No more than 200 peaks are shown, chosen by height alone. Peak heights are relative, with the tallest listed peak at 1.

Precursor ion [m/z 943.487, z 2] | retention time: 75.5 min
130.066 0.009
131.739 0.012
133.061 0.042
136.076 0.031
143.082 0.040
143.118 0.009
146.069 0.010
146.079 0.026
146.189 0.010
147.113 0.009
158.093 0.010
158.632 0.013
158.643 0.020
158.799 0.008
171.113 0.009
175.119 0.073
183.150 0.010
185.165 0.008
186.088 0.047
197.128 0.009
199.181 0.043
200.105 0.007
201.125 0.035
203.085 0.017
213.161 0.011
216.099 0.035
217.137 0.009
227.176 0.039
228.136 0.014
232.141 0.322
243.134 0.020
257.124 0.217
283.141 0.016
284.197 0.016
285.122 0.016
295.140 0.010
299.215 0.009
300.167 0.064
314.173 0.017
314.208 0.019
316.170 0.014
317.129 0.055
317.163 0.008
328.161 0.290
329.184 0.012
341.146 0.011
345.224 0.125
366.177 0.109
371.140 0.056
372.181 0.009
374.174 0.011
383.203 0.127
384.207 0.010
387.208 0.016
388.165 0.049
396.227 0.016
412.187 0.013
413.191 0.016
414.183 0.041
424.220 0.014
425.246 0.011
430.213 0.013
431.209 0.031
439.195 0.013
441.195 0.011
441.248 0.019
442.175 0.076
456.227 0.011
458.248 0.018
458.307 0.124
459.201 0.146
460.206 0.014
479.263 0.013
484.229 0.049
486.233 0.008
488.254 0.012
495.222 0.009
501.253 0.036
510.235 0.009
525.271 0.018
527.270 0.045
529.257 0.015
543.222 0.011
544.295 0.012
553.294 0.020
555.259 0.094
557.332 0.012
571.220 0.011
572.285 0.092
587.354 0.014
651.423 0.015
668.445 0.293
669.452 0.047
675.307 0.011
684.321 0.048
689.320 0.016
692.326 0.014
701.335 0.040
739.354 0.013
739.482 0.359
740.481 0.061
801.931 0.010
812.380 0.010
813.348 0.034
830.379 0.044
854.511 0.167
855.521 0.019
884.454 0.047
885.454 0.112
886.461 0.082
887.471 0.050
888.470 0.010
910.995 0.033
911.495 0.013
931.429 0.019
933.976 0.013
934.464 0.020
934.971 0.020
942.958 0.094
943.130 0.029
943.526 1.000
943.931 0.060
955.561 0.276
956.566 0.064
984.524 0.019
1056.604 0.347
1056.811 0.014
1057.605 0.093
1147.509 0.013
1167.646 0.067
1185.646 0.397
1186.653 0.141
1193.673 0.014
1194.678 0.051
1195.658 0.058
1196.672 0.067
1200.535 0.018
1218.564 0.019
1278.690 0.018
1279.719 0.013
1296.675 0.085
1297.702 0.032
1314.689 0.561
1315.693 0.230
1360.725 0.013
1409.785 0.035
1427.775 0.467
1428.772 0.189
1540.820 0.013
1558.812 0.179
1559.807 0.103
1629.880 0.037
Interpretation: AANAMLEETTDAPILIGR, secure, 99%
PTMs: none; Share of listed intensity explained: 65%; Cleavages seen: 15 of 17; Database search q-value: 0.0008; Protein's organism: Paracoccus denitrificans; Neutral mass: 1884.959 Da; Residues the ladder does not order: P13-I14
Peak identities:
143.082,b2
143.118,internal IG-28
158.093,y1-17
171.113,internal IG
175.119,y1
186.088,internal AN
199.181,internal IL-28
203.085,internal AM
227.176,internal IL
232.141,y2
243.134,internal LE
257.124,b3
284.197,internal LIG
300.167,a4
316.170,internal AML
317.129,internal NAM
328.161,b4
345.224,y3
374.174,internal MLE
388.165,internal ANAM
430.213,internal NAML
431.209,a5
441.195,b5-18
442.175,b5-17
458.307,y4
459.201,b5
460.206,b5 isotope
544.295,a6
555.259,b6-17
572.285,b6
651.423,y6-17
668.445,y6
669.452,y6 isotope
701.335,b7
739.482,y7
740.481,y7 isotope
813.348,b8-17
830.379,b8
854.511,y8
855.521,y8 isotope
955.561,y9
956.566,y9 isotope
1056.604,y10
1057.605,y10 isotope
1167.646,y11-18
1185.646,y11
1186.653,y11 isotope
1296.675,y12-18
1314.689,y12
1315.693,y12 isotope
1427.775,y13
1428.772,y13 isotope
1558.812,y14
1559.807,y14 isotope

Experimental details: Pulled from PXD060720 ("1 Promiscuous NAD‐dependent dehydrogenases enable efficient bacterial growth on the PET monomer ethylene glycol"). Taxon: Paracoccus denitrificans SD1. Sample details: material: cells. The protein sample was treated with trypsin for digestion. The peptide ions were fragmented by HCD; the mass spectrometer was Orbitrap Exploris 480.